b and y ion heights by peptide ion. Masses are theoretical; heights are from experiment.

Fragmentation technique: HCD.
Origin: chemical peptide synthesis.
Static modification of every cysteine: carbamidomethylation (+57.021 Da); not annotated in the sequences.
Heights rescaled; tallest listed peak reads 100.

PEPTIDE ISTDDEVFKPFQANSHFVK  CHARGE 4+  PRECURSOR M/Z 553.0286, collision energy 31
<pre>
147.113[32] <y1>
197.128[22] <y3 2+>
201.123[66] <b2>
246.181[11] <y2>
366.195[6] <y6 2+>
393.250[14] <y3>
401.714[6] <y7 2+>
465.743[6] <y8 2+>
539.277[7] <y9 2+>
587.804[62] <y10 2+>
598.305[7] <y15 3+>
617.341[15] <y5>
636.648[16] <y16 3+>
651.851[45] <y11 2+>
670.330[40] <y17 3+>
688.334[7] <b18 3+>
699.341[47] <y18 3+>
725.385[100] <y12 2+>
731.383[33] <y6>
774.920[70] <y13 2+>
802.421[40] <y7>
839.441[46] <y14 2+>
896.954[63] <y15 2+>
954.468[89] <y16 2+>
1174.600[70] <y10>
</pre>

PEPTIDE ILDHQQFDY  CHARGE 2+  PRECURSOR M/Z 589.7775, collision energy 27
<pre>
182.081[69] <y1>
227.175[16] <b2>
297.108[79] <y2>
368.193[10] <b6 2+>
441.727[6] <b7 2+>
444.177[12] <y3>
479.261[6] <b4>
499.241[68] <b8 2+>
572.235[3] <y4>
607.320[18] <b5>
700.294[2] <y5>
735.378[66] <b6>
882.447[77] <b7>
952.380[25] <y7>
997.474[100] <b8>
1065.464[14] <y8>
</pre>

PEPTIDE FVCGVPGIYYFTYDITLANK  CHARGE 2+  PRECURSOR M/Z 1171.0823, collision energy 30
<pre>
147.113[3] <y1>
247.144[18] <b2>
261.156[11] <y2>
332.193[15] <y3>
407.175[27] <b3>
445.277[12] <y4>
464.196[100] <b4>
546.325[16] <y5>
563.265[24] <b5>
659.409[14] <y6>
774.436[16] <y7>
830.423[6] <b8>
889.954[15] <y15 2+>
937.499[15] <y8>
1038.547[20] <y9>
1185.615[19] <y10>
1348.678[17] <y11>
1511.742[17] <y12>
1778.900[42] <y15>
</pre>

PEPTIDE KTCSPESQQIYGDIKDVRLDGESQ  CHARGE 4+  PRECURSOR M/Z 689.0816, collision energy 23
<pre>
147.076[51] <y1>
234.108[12] <y2>
352.158[8] <b6 2+>
390.181[4] <b3>
395.674[12] <b7 2+>
459.703[14] <b8 2+>
477.213[25] <b4>
523.732[38] <b9 2+>
580.274[18] <b10 2+>
630.333[10] <y11 2+>
684.340[14] <y18 3+>
703.308[48] <b6>
716.357[18] <y13 2+>
790.340[20] <b7>
797.889[77] <y14 2+>
840.739[47] <b22 3+>
842.059[9] <y22 3+>
854.431[60] <y15 2+>
869.750[100] <b23 3+>
903.453[7] <y8>
918.460[52] <y16 2+>
925.933[7] <b16 2+>
1046.457[16] <b9>
</pre>

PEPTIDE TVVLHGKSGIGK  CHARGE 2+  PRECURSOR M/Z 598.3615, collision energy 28
<pre>
147.113[12] <y1>
201.123[54] <b2>
204.134[24] <y2>
300.192[55] <b3>
392.227[38] <y8 2+>
413.276[8] <b4>
448.769[40] <y9 2+>
461.272[8] <y5>
496.798[3] <b10 2+>
498.303[100] <y10 2+>
525.309[4] <b11 2+>
547.838[8] <y11 2+>
550.335[23] <b5>
589.367[61] <y6>
607.356[7] <b6>
646.388[57] <y7>
735.451[5] <b7>
783.447[78] <y8>
879.505[6] <b9>
896.531[40] <y9>
992.589[15] <b10>
995.600[29] <y10>
1049.610[6] <b11>
</pre>

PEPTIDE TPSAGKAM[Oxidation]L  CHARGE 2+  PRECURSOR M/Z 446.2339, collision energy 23
<pre>
132.102[2] <y1>
199.108[28] <b2>
279.137[1] <y2>
286.140[3] <b3>
303.668[1] <y6 2+>
347.184[7] <y7 2+>
350.174[1] <y3>
357.177[4] <b4>
380.687[8] <b8 2+>
395.710[100] <y8 2+>
478.269[1] <y4>
535.291[19] <y5>
542.293[1] <b6>
606.328[13] <y6>
613.330[1] <b7>
693.360[52] <y7>
760.366[1] <b8>
790.413[5] <y8>
</pre>

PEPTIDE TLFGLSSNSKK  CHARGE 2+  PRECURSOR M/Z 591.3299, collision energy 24
<pre>
147.113[4] <y1>
215.139[43] <b2>
275.208[1] <y2>
362.207[8] <b3>
382.219[1] <y7 2+>
410.730[2] <y8 2+>
419.229[7] <b4>
476.283[1] <y4>
484.264[100] <y9 2+>
532.313[4] <b5>
540.806[10] <y10 2+>
563.315[7] <y5>
619.345[1] <b6>
650.347[29] <y6>
763.431[9] <y7>
820.452[47] <y8>
907.452[1] <b9>
967.521[89] <y9>
1035.547[2] <b10>
</pre>

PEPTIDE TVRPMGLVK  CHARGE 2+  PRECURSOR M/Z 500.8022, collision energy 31
<pre>
147.113[62] <y1>
201.123[7] <b2>
246.181[24] <y2>
357.224[7] <b3>
378.215[7] <b7 2+>
642.339[32] <b6>
644.380[8] <y6>
755.423[100] <b7>
800.481[3] <y7>
854.492[56] <b8>
</pre>

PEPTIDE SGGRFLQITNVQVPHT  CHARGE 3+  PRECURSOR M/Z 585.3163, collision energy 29
<pre>
120.066[3] <y1>
129.066[1] <y2 2+>
145.061[3] <b2>
202.082[1] <b3>
253.130[2] <b5 2+>
257.124[15] <y2>
291.156[1] <y5 2+>
309.672[5] <b6 2+>
340.690[3] <y6 2+>
354.177[100] <y3>
358.183[3] <b4>
373.701[31] <b7 2+>
397.711[1] <y7 2+>
430.243[9] <b8 2+>
448.235[3] <y8 2+>
453.246[17] <y4>
480.767[23] <b9 2+>
504.777[1] <y9 2+>
505.252[4] <b5>
537.788[5] <b10 2+>
568.807[1] <y10 2+>
581.304[22] <y5>
587.322[11] <b11 2+>
618.336[22] <b6>
680.373[16] <y6>
700.886[1] <b13 2+>
746.394[72] <b7>
794.416[23] <y7>
817.942[1] <b15 2+>
859.478[21] <b8>
895.463[17] <y8>
960.526[5] <b9>
1008.547[4] <y9>
1074.569[9] <b10>
1173.637[2] <b11>
</pre>

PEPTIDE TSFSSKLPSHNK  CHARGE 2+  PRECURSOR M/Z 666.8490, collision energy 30
<pre>
147.113[29] <y1>
189.087[29] <b2>
261.156[37] <y2>
499.275[14] <y9 2+>
536.775[8] <b10 2+>
572.809[62] <y10 2+>
582.299[100] <y5>
593.796[15] <b11 2+>
616.325[47] <y11 2+>
638.314[8] <b6>
695.383[47] <y6>
751.398[49] <b7>
823.478[11] <y7>
910.510[26] <y8>
997.543[49] <y9>
1072.542[14] <b10>
1144.611[11] <y10>
</pre>